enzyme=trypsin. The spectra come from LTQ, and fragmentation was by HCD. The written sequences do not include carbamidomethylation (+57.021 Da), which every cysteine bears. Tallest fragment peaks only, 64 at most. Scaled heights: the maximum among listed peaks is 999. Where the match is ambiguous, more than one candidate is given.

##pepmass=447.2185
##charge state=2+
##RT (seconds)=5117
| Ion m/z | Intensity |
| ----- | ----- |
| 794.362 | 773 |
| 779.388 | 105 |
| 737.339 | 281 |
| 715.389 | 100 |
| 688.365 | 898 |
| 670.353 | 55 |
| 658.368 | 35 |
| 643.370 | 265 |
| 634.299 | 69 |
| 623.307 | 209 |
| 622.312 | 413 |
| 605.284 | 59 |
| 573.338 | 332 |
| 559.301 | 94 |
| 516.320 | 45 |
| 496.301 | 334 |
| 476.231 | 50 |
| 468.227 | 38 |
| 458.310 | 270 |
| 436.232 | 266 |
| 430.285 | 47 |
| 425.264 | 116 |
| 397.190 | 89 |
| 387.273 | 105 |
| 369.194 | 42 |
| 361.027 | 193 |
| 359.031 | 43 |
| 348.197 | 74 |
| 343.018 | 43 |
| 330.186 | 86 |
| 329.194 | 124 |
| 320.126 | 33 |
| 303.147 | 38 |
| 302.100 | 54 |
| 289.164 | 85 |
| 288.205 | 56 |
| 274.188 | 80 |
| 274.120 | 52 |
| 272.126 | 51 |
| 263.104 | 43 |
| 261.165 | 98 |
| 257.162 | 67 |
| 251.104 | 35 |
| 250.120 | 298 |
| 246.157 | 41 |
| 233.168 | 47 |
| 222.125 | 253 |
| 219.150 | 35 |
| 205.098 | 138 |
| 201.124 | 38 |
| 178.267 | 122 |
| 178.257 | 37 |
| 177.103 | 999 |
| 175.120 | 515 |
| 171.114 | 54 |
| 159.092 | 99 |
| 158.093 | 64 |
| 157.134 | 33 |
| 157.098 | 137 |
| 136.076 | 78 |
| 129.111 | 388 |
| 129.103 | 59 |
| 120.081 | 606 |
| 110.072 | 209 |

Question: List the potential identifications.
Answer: VGDWFNR
Certainty: 99%

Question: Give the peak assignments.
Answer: 794.362: y6; 120.081: imm(F); 175.120: y1; 622.312: y4; 737.339: y5; 436.232: y3; 157.098: b2; 159.092: imm(W); 289.164: y2; 158.093: y1-17; 129.103: a2; 272.126: b3; 303.147: y4-17^2

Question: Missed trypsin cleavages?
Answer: Zero.